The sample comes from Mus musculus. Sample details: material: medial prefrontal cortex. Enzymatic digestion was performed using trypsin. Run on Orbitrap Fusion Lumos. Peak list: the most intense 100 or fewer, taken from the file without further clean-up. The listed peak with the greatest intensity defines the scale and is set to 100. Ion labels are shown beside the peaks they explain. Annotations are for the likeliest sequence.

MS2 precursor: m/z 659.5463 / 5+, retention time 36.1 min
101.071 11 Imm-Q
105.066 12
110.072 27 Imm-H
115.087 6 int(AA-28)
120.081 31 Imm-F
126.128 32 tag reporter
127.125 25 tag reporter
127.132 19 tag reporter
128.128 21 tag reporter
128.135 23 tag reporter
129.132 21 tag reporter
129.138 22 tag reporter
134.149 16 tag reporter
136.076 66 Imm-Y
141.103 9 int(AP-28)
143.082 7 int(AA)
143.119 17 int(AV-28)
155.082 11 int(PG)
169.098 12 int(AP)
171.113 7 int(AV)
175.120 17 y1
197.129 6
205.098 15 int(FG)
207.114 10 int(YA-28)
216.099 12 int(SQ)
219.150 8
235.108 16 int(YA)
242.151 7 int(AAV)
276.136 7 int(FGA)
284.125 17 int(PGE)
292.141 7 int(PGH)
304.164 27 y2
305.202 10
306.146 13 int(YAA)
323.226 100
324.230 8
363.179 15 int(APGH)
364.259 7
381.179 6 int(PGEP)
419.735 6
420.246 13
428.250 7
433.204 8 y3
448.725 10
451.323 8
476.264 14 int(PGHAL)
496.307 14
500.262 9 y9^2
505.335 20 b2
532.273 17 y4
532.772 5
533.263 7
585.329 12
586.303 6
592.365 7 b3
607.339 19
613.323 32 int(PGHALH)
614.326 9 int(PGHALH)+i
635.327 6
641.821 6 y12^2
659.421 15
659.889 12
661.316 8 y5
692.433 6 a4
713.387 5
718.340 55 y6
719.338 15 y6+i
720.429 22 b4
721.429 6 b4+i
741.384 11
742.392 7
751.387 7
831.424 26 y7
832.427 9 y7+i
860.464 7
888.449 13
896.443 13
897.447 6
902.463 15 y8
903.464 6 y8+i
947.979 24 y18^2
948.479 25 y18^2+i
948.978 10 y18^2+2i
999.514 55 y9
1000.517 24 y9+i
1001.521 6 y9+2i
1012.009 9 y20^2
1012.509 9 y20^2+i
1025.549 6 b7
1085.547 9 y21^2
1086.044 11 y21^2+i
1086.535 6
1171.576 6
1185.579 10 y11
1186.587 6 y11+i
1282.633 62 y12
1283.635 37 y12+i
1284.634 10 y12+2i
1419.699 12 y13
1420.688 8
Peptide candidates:
1. [TMTpro]-LSSQYAAVFGAPGHALHPGEPALGEVEER | confident, 99%
Mods: a TMTpro tag on the N-terminus
Formula: C141[13C]7H226N38[15N]2O45
Cleavages seen: 19 of 28
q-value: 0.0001
Source protein: Microtubule-associated protein 1A (Map1a, Q9QYR6)
Location: 950-978
Precursor neutral mass: 3292.695 Da